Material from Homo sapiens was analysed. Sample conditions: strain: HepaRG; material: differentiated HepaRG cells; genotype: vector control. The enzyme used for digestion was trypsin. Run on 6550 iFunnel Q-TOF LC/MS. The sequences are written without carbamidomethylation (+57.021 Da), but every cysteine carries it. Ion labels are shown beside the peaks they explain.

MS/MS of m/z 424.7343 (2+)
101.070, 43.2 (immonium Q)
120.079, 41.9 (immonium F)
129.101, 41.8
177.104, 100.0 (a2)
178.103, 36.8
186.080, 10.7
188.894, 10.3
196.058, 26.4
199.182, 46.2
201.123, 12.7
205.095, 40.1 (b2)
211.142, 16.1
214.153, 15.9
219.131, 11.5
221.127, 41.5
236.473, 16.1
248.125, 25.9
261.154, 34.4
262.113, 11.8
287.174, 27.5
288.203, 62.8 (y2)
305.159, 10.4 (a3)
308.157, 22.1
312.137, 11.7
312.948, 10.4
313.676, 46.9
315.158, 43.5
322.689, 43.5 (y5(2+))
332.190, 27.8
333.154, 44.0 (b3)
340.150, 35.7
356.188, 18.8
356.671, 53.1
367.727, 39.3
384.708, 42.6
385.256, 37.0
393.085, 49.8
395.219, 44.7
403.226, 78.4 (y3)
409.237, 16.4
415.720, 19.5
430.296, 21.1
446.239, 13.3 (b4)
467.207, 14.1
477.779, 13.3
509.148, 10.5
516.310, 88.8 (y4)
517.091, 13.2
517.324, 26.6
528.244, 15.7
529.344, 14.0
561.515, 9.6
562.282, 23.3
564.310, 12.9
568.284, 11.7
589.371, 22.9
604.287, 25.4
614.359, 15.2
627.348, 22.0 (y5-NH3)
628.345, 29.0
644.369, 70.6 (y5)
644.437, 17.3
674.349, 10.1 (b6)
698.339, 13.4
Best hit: GFQLDLR
Match confidence: 99%
Alternative assignments: -
Mods: none
Molecular formula: C38H61N11O11
Calculated mass: 847.4552 Da
Mass error: -1.4 ppm
Residues the ladder does not order: G1-F2